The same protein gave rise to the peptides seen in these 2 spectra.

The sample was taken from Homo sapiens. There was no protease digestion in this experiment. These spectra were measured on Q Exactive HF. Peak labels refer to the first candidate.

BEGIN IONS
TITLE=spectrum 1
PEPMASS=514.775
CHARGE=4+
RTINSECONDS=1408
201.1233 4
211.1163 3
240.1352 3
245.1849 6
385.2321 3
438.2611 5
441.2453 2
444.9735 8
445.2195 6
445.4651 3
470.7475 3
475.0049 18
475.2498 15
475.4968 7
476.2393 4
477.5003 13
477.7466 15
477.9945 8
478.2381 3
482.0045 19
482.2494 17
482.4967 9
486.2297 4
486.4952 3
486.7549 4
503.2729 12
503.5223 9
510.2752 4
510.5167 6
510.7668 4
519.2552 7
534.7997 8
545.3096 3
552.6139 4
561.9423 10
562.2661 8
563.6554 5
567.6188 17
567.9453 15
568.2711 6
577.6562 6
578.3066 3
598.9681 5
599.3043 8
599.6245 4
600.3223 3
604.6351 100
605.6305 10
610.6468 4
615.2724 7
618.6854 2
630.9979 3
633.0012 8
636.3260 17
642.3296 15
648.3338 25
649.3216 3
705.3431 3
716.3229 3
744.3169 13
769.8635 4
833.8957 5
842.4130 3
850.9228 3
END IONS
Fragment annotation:
m/z 604.6351: b14(3+)
m/z 642.3296: b15(3+)
m/z 744.3169: b6
m/z 561.9423: b13(3+)
m/z 519.2552: b12(3+)
m/z 615.2724: b5
m/z 245.1849: y2
m/z 510.5167: parent-NH3(4+)
m/z 438.2611: y10(3+)
m/z 833.8957: b13-NH3(2+)
m/z 510.2752: parent-H2O(4+)
m/z 510.7668: parent-NH3(4+) isotope
m/z 486.2297: b4
m/z 769.8635: b12-NH3(2+)
m/z 476.2393: b11(3+)
m/z 705.3431: b11-NH3(2+)
m/z 716.3229: a6
m/z 211.1163: b2-NH3
m/z 649.3216: b10(2+)
m/z 842.4130: b13(2+)
Proposed sequence: AREEEEQRRIEEQKLL
Reliability: very high, 99%
Other contenders: none

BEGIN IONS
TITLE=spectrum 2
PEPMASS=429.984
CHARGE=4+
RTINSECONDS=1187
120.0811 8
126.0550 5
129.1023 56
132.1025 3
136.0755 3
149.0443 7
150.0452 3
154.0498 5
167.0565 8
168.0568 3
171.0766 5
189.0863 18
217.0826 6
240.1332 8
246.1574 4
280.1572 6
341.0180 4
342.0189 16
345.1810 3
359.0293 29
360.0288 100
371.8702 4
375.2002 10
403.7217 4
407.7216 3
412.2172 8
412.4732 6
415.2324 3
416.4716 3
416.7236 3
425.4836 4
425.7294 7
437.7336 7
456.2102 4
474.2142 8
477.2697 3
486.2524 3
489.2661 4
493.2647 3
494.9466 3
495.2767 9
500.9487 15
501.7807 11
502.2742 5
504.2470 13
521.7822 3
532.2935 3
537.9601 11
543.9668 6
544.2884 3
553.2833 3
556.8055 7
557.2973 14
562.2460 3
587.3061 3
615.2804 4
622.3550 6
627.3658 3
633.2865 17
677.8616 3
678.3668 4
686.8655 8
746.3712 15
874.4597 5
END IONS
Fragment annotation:
m/z 189.0863: a2
m/z 633.2865: y5
m/z 746.3712: y6
m/z 500.9487: y12(3+)
m/z 557.2973: y9-NH3(2+)
m/z 504.2470: y4
m/z 501.7807: y8(2+)
m/z 375.2002: y3
m/z 474.2142: b4
m/z 686.8655: y11(2+)
m/z 425.7294: parent-NH3(4+)
m/z 556.8055: y9-H2O(2+)
m/z 437.7336: y7(2+)
m/z 217.0826: b2
m/z 622.3550: y10(2+)
m/z 543.9668: y13(3+)
m/z 874.4597: y7
m/z 615.2804: y5-H2O
m/z 425.4836: parent-H2O(4+)
m/z 456.2102: b4-H2O
m/z 246.1574: y2
m/z 678.3668: y11-NH3(2+)
m/z 477.2697: b8-H2O(2+)
m/z 345.1810: b3
m/z 587.3061: b5
m/z 415.2324: y10(3+)
m/z 493.2647: y8-NH3(2+)
m/z 677.8616: y11-H2O(2+)
Proposed sequence: SEKEIQKKIEEERA
Reliability: very high, 99%
Other contenders: none

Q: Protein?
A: Nexilin (NEXN, Q0ZGT2).

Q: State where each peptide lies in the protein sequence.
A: SEKEIQKKIEEERA (459-472), AREEEEQRRIEEQKLL (523-538).

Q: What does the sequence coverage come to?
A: Coverage: 30 of 675 residues, 4%.